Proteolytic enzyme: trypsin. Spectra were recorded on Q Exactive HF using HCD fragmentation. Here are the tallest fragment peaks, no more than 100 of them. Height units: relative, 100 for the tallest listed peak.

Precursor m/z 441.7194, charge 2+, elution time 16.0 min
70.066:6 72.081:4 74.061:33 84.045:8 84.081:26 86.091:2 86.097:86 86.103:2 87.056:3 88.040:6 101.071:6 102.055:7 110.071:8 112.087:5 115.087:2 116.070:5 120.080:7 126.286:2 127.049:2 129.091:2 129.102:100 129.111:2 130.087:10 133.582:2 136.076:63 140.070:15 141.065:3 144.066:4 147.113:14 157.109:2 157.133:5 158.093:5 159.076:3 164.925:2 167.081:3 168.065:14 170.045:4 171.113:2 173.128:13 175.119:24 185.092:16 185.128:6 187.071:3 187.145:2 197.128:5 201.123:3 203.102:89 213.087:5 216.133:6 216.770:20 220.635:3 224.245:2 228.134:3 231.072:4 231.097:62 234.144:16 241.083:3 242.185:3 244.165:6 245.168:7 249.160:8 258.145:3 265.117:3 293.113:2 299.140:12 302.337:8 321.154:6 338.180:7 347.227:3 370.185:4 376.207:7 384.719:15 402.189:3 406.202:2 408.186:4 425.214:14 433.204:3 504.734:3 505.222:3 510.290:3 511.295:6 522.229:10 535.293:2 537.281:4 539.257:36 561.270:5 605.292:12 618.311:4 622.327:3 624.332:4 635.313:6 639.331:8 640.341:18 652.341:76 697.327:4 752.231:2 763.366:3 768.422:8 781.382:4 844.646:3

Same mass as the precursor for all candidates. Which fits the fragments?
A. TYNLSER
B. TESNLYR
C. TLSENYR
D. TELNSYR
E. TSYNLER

The answer is D.

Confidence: secure
Labelled peaks:
74.061  a1
84.045  imm E-H2O
86.097  imm L/I
87.056  imm N
102.055  imm E
112.087  imm R-NH3
136.076  imm Y
157.109  y1-H2O
158.093  y1-NH3
175.119  y1
203.102  a2
213.087  b2-H2O
228.134  int(LN)
231.097  b2
321.154  y2-NH3
338.180  y2
408.186  y3-NH3
425.214  y3
433.204  precursor-NH3++
522.229  y4-NH3
539.257  y4
635.313  y5-NH3
652.341  y5
763.366  y6-H2O
781.382  y6